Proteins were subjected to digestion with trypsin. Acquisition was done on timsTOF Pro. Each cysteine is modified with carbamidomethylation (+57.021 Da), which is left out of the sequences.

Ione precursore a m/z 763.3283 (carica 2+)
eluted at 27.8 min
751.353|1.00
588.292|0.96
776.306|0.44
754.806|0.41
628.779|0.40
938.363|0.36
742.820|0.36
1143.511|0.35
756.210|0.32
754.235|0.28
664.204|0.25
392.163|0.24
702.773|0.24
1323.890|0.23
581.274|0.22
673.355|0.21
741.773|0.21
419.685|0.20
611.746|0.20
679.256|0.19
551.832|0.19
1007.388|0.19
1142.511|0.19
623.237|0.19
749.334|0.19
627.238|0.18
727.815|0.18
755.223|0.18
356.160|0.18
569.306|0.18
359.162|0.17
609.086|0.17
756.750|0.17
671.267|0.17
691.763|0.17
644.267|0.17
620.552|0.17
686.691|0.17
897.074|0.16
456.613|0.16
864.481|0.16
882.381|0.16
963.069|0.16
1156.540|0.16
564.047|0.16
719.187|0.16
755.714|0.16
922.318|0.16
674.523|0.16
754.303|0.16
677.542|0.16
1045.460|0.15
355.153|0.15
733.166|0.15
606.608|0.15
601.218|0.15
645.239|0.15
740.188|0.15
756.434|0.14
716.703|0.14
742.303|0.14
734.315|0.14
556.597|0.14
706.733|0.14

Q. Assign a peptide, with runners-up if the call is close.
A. PGDNPYMYPEQSK
Confidence: very strong, 99%
Other contenders: none in contention

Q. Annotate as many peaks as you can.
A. y(5) 588.292, y(6) 751.353, y(7) 882.381, y(8) 1045.460, y(9) 1142.511, y(10)++ 628.779, b(6) 644.267, b(8) 938.363, b(6)-NH3 627.238, prec-NH3++ 754.806, int(PYM) 392.163

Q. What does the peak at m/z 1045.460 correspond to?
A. m/z: 1045.460 | Ion: y(8) | Description: the last 8 residues (YMYPEQSK), charge 1+